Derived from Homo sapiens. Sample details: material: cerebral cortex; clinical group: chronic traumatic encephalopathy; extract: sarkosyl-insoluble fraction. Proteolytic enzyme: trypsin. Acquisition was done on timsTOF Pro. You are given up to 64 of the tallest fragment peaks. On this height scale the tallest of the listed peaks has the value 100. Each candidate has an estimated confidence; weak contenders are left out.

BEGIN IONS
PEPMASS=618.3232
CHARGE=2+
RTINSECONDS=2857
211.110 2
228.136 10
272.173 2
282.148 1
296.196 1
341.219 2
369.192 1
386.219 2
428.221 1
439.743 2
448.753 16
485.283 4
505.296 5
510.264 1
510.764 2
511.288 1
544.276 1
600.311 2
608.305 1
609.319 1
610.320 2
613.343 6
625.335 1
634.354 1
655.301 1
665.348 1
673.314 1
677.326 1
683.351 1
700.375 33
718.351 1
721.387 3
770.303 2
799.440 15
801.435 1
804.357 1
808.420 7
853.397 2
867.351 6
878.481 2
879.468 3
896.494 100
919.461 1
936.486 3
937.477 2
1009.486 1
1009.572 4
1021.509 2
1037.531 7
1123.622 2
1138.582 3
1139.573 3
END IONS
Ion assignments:
634.354: y6
721.387: y7 +S
808.420: y8 +S
936.486: y9 +Q
1037.531: y10 +T
1138.582: y11 +T
428.221: b4
673.314: b7 +SSA
804.357: b8 +M
919.461: y9-NH3
510.264: y10-H2O(2+)
510.764: y10-NH3(2+)
282.148: b3-H2O
655.301: b7-H2O
609.319: precursor-H2O(2+)
Putative peptide: PTTQSSAMLATK, high
Mods: none; Chemical formula: C51H90N14O19S; Matched intensity: 13%; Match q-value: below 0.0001; Termini: one end was not made by the enzyme; Residues whose order the peaks leave open: L9-K12